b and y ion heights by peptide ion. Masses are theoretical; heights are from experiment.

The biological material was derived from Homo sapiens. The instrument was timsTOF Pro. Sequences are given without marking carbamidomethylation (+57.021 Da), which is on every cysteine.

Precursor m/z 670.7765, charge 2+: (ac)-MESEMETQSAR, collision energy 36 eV
[691.337,1000] [y6]
[822.377,875] [y7]
[562.294,772] [y5]
[390.133,696] [b3]
[333.188,399] [y3]
[650.216,396] [b5]
[303.101,300] [b2]
[951.420,285] [y8]
[779.259,259] [b6]
[1038.452,243] [y9]
[461.247,240] [y4]
[1008.365,202] [b8]
[519.176,182] [b4]
[1167.495,175] [y10]

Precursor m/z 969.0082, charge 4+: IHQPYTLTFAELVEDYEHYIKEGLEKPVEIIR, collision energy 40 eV
[379.209,1000] [b3]
[251.150,794] [b2]
[492.298,686] [y8^2+]
[1230.145,536] [y20^2+]
[1360.666,495] [b22^2+]
[1386.726,376] [y23^2+]
[1116.089,340] [y18^2+]
[853.457,278] [b7]
[1180.610,278] [y19^2+]
[577.351,268] [y10^2+]
[954.504,139] [b8]

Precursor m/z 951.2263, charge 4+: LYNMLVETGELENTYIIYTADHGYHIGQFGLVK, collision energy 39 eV
[903.452,1000] [y16^2+]
[1391.198,917] [y24^2+]
[821.920,804] [y15^2+]
[391.198,722] [b3]
[563.355,701] [y5]
[1098.068,587] [y19^2+]
[1270.134,546] [y22^2+]
[1021.502,516] [b9]
[734.391,474] [b6]
[1150.545,464] [b10]
[771.397,433] [y14^2+]
[522.238,268] [b4]

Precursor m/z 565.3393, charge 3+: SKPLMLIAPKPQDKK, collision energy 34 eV
[634.873,1000] [y11^2+]
[569.353,991] [y10^2+]
[420.751,822] [y7^2+]
[557.312,785] [b5]
[275.208,617] [y2]
[911.531,617] [y8]
[739.942,533] [y13^2+]
[518.293,448] [y4]
[710.405,421] [b13^2+]
[615.346,383] [y5]
[840.494,365] [y7]
[1024.615,365] [y9]

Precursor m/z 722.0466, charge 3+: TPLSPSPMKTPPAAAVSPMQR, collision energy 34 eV
[618.303,1000] [y5]
[717.371,988] [y6]
[680.361,977] [b7]
[724.384,734] [b15^2+]
[834.932,574] [y16^2+]
[926.974,497] [y18^2+]
[562.798,485] [y11^2+]
[859.445,479] [y8]
[613.322,456] [y12^2+]
[569.302,444] [b11^2+]
[1040.544,432] [b10]
[1225.636,408] [y12]
[312.192,402] [b3]
[939.497,373] [b9]
[531.271,367] [y4]
[983.516,361] [y19^2+]
[399.224,349] [b4]
[883.458,343] [y17^2+]
[1027.535,302] [y10]
[788.408,148] [y7]
[1124.588,142] [y11]
[199.108,53] [b2]

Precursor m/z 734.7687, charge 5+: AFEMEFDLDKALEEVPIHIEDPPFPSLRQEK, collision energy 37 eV
[429.246,1000] [y7^2+]
[1066.063,841] [y18^2+]
[599.833,385] [y10^2+]
[952.007,358] [y16^2+]
[705.834,354] [b12^2+]
[560.315,301] [y4]
[760.431,265] [y6]
[857.484,248] [y7]
[1198.658,217] [y10]
[1004.552,142] [y8]
[1539.704,106] [b13]
[673.399,97] [y5]

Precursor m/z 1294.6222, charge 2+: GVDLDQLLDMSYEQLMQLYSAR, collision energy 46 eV
[333.188,1000] [y3]
[496.251,663] [y4]
[868.435,481] [y7]
[854.462,453] [b8]
[741.378,432] [b7]
[609.336,401] [y5]
[969.489,393] [b9]
[737.394,388] [y6]
[1109.577,349] [y9]
[1100.529,281] [b10]
[981.519,264] [y8]
[1238.620,264] [y10]
[1401.683,215] [y11]
[628.294,193] [b6]
[1187.561,189] [b11]
[246.156,177] [y2]
[1488.715,144] [y12]
[500.235,134] [b5]
[272.124,86] [b3]
[1479.667,66] [b13]
[1350.625,63] [b12]
[1619.756,61] [y13]
[385.208,49] [b4]
[1607.726,48] [b14]

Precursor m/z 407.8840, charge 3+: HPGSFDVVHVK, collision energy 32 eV
[526.241,1000] [b5]
[235.119,897] [b2]
[383.240,789] [y3]
[379.172,564] [b4]
[292.140,558] [b3]
[987.526,410] [y9]
[696.404,346] [y6]
[641.268,58] [b6]

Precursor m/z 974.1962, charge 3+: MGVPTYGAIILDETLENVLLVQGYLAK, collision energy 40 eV
[1004.614,1000] [y9]
[551.319,750] [y5]
[486.238,457] [b5]
[331.234,452] [y3]
[679.377,385] [y6]
[777.360,370] [b8]
[1317.225,351] [y24^2+]
[1346.768,312] [y12]
[845.475,298] [y15^2+]
[1003.528,293] [b10]
[778.446,289] [y7]
[891.530,279] [y8]
[1217.725,260] [y11]
[1103.682,236] [y10]
[890.444,144] [b9]